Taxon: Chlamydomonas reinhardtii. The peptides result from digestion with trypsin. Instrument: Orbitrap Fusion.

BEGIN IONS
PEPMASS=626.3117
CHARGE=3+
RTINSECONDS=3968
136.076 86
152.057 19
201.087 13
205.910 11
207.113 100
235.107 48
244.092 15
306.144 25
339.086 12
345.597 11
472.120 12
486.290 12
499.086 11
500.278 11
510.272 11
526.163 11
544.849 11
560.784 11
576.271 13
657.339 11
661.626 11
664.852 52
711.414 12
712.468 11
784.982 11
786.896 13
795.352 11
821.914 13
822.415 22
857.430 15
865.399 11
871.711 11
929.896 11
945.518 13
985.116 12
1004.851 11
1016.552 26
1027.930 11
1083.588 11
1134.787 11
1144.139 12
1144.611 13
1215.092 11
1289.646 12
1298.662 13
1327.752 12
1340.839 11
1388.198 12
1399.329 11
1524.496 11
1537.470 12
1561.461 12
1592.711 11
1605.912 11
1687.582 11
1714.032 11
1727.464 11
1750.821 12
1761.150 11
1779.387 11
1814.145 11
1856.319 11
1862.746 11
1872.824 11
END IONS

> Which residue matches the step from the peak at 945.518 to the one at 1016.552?
A difference of 71.034 is observed; it matches alanine (A), residue mass 71.037.

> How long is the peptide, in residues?
Length: 17 residues.

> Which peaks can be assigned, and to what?
711.414 [y6] | 945.518 [y8] | 1016.552 [y9] | 1144.611 [y10] | 664.852 [y12++] | 821.914 [y15++] | 857.430 [y16++] | 235.107 [b2] | 306.144 [b3] | 207.113 [a2] | 136.076 [Imm-Y] | 822.415 [y15++ isotope]

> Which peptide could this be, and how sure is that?
YAAENPSQAAYNHLSLK
Confidence in the match: 99%
Could also be: none found

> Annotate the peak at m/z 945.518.
m/z 945.518: y8, the last 8 residues (AYNHLSLK), charge 1+.

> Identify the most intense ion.
Peak at m/z 207.113, assigned a2: the first 2 residues (YA), charge 1+, minus CO.

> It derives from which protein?
Uncharacterized protein (CHLRE_14g611100v5, A0A2K3CX87), residues 253 to 269.

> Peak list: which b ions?
b2 and b3.